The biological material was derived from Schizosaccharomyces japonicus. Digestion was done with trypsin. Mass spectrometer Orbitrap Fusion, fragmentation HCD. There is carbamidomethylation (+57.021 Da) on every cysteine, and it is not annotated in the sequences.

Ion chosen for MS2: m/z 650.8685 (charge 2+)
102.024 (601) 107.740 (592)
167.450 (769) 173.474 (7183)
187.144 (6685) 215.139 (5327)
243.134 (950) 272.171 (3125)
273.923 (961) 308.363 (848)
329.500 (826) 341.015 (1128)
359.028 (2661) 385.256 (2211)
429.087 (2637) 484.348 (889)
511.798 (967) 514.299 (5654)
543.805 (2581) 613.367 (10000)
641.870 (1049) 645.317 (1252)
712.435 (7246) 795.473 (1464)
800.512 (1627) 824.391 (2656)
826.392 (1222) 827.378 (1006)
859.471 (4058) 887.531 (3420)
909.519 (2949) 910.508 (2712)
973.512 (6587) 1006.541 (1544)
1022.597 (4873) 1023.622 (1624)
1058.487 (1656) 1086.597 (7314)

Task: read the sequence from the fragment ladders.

The precursor ion at m/z 650.8685 carries charge 2+, so its neutral mass is 1299.722 Da.

y series read C-terminus first; origin at water plus a proton (19.018):
y2 272.171: +253.153 = a gap that could be P + R
y3 385.256: +113.085 = L/I
y4 514.299: +129.043 = E
y5 613.367: +99.068 = V
y6 712.435: +99.068 = V
y7 859.471: +147.036 = M(+15.99)
y8 973.512: +114.041 = N
y9 1086.597: +113.085 = L/I
End of the y ladder to MH+: 214.13 = a gap that could be L/I + T

Result: [214.13]LNM[+15.9949]VVEL[253.153], incomplete where a mass is shown. Each L may be isoleucine.

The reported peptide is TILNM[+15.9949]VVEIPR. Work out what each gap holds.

214.13: TI, 214.132 by calculation
253.153: PR, 253.154 by calculation
The whole peptide comes to 1299.722 Da, against 1299.722 measured.

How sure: very strong, 99%
Peak annotations:
y2 272.171
y3 385.256
y4 514.299
y5 613.367
y6 712.435
y7 859.471
y8 973.512
y9 1086.597
y9²⁺ 543.805
b2 215.139
y7-CH4SO 795.473
y8-CH4SO 909.519
y9-CH4SO 1022.597
a2 187.144
prec-H2O²⁺ 641.870
int. EI 243.134